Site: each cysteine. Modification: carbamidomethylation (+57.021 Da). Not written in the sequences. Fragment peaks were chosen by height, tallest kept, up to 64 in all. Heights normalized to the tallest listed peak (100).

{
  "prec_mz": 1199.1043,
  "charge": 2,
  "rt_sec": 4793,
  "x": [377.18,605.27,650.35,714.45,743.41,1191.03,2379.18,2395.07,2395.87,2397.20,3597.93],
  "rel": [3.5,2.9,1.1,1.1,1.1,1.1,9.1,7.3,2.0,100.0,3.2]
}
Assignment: QQNAYGGFSSTQDTVVALQALAK [0.60]
Peak assignments: 605.27 b(5); 714.45 y(7); 2397.20 p

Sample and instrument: Proteins were proteolysed with trypsin. Data acquired on timsTOF Pro.